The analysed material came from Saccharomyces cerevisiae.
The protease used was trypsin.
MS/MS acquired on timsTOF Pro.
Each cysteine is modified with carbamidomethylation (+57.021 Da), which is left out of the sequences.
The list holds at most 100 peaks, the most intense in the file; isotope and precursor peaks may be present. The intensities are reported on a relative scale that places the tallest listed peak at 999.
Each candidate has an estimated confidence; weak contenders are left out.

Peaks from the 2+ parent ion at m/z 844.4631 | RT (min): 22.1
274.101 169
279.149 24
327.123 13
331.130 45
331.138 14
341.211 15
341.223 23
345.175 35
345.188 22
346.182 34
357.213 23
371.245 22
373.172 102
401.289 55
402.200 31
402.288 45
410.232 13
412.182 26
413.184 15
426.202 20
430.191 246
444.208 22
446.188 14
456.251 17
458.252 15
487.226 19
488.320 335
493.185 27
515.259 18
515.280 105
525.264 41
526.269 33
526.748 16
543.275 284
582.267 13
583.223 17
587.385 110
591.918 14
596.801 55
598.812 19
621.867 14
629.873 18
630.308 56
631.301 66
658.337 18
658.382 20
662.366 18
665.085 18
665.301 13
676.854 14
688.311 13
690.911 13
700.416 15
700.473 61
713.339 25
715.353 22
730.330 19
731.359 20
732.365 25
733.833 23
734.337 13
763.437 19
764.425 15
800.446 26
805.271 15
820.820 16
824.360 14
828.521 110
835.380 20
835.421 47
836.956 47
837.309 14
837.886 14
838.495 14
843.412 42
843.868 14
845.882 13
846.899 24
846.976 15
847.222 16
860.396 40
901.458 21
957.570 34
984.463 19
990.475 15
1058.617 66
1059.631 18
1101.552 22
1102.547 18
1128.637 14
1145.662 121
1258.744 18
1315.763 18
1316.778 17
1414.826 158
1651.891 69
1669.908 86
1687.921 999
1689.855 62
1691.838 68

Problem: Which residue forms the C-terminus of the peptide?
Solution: R (arginine).

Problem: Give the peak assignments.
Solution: 1687.92 parent+, 488.32 y4+, 543.28 b6+, 430.19 b5+, 274.10 b3+, 1414.83 y13+, 1145.66 y10+, 587.39 y5+, 828.52 y7+, 515.28 a6+, 373.17 b4+, 1058.62 y9+, 700.47 y6+, 630.31 b7+, 401.29 y3+, 525.26 b6-H2O+, 860.40 b9+, 345.18 a4+, 957.57 y8+, 402.20 a5+, 412.18 b5-H2O+, 713.34 b8-H2O+, 357.21 int VGLS, 1101.55 b11+, 658.38 y12++, 731.36 b8+, 763.44 y14-H2O++, 1102.55 b11+ isotope, 1315.76 y12+, 629.87 y11++, 1258.74 y11+, 1316.78 y12+ isotope, 413.18 b5-H2O+ isotope, 446.19 int STEQ, 1128.64 y10-NH3+

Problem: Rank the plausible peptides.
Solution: SGEVGLSTEQLVSIIR
Reliability: firm